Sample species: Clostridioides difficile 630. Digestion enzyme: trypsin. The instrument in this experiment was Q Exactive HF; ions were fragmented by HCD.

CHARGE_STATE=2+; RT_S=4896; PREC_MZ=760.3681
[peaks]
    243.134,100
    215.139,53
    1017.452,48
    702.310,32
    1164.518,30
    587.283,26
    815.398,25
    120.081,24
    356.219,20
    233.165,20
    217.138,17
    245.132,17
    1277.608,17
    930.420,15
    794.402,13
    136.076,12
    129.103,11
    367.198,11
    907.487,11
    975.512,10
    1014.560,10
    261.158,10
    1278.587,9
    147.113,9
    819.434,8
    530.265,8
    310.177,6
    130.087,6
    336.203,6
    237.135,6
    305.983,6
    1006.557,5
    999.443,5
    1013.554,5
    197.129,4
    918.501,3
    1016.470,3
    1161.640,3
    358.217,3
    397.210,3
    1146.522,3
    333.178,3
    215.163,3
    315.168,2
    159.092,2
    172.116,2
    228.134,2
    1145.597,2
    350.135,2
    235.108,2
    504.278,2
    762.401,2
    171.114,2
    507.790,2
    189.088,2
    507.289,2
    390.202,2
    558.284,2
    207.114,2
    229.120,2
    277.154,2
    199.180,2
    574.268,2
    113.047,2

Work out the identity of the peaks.
mz,ion
147.113,y1
310.177,y2
367.198,y3
530.265,y4
587.283,y5
702.310,y6
815.398,y7
930.420,y8
1017.452,y9
1164.518,y10
1277.608,y11
243.134,b2
356.219,b3
129.103,y1-18
130.087,y1-17
999.443,y9-18
1146.522,y10-18
215.139,a2
207.114,FS-28 internal
229.120,DL internal
233.165,LF-28 internal
235.108,FS internal
261.158,LF internal
350.135,FSD internal
390.202,ELF internal
120.081,F immonium
136.076,Y immonium

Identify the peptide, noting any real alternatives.
LELFSDLN(+0.98)GYGYK (firm)

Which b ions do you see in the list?
b2 and b3.

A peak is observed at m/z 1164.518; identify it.
That's y10 at m/z 1164.518, in other words the last 10 residues (FSDLNGYGYK), charge 1+.